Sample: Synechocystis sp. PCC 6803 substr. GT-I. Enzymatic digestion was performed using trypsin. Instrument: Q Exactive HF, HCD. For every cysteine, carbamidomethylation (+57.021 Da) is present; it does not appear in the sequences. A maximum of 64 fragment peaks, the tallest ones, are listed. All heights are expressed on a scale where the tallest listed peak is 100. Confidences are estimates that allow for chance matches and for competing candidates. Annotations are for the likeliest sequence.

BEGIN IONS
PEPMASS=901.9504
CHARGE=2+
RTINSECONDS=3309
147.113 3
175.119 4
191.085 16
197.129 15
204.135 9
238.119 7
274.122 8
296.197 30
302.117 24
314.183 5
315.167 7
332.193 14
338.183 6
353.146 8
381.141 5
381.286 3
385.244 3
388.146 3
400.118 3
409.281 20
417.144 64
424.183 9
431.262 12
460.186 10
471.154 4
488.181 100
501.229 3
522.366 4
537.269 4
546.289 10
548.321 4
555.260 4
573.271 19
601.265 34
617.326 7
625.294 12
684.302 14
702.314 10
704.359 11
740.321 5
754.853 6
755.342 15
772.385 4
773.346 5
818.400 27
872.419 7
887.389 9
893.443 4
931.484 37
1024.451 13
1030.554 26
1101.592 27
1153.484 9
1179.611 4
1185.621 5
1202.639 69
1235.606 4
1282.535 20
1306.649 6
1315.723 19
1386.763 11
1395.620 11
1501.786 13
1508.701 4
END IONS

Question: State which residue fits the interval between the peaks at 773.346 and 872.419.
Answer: Delta = 99.073; match: valine (V) (residue mass 99.068).

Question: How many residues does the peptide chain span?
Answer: 17 residues in total.

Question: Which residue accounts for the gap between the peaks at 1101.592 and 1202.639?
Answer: Between the peaks lies a gap of 101.047, matching threonine (T), for which the residue mass is 101.048.

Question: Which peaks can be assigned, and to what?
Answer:
ion	m/z
y1	147.11
y2	204.14
a2	274.12
b2	302.12
y3-H2O	314.18
y3-NH3	315.17
y3	332.19
internal ITAV	385.24
internal NSAD	388.15
b3-NH3	400.12
b3	417.14
y4	431.26
a4	460.19
b4-NH3	471.15
b4	488.18
y5	546.29
a5	573.27
b5	601.27
y6	617.33
b6-H2O	684.30
b6	702.31
y7	704.36
b7-H2O	755.34
b7	773.35
y8	818.40
b8	872.42
precursor-NH3(2+)	893.44
y9	931.48
y10	1030.55
y11	1101.59
y12-NH3	1185.62
y12	1202.64
y13	1315.72
y14	1386.76
y15	1501.79

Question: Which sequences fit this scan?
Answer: [Acetyl]-MQDAITAVINSADVQGK
Chance of being right: 0.99